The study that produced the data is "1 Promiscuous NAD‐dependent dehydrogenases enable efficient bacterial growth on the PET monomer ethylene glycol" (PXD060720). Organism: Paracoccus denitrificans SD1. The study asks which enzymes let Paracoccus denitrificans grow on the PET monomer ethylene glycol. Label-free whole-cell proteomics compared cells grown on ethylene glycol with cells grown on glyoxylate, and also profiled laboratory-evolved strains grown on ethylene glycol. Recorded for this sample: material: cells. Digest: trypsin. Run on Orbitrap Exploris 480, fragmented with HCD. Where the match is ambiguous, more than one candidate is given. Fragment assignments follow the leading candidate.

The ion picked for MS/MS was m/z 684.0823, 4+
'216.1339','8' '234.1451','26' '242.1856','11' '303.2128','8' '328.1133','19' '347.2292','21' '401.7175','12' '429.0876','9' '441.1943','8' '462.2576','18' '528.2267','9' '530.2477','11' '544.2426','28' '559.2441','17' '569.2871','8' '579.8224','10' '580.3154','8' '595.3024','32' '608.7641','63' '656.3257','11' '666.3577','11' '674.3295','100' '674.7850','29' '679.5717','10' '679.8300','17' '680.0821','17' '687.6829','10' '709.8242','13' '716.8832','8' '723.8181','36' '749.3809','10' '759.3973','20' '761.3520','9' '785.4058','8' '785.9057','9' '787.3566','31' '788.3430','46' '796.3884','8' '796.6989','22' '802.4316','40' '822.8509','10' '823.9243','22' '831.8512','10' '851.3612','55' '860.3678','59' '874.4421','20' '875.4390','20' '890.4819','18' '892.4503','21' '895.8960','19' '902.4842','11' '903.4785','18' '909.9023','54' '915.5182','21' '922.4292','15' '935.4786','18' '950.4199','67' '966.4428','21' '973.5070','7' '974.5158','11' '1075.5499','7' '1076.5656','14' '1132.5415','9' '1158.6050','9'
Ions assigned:
674.3295  y6+
950.4199  b8+
608.7641  b10++
860.3678  b15++
851.3612  b15-H2O++
909.9023  b16++
788.3430  b13++
802.4316  y7+
723.8181  b12++
595.3024  y16+++
787.3566  b7+
544.2426  b9++
234.1451  y2+
823.9243  y15++
966.4428  b17++
915.5182  y8+
347.2292  y3+
892.4503  y16++
759.3973  y14++
328.1133  internal PDD
462.2576  y4+
679.8300  p-NH3++++
559.2441  b5+
680.0821  p-NH3++++ 13C
922.4292  a8+
401.7175  y7++
242.1856  internal IK
656.3257  y6-H2O+
679.5717  p-H2O++++
822.8509  b14-H2O++
579.8224  y11++
831.8512  b14++
528.2267  internal PDDLS
785.4058  y7-NH3+
216.1339  y2-H2O+
Putative peptide: TREGN[+0.9840]DLYHEMVESGVIKPDDLSK
Confidence: 95%
Formula: C116H185N31O43S
Theoretical neutral mass: 2732.2963 Da
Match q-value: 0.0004
Protein match: ATP synthase subunit beta (atpD, A1B8P0)
Protein positions: 185-208
Taxon: Paracoccus denitrificans
Observed mass: 2732.300 Da
Order taken from the database: T1-N5, D6-L7, M11-V12, P19-D20, S23-K24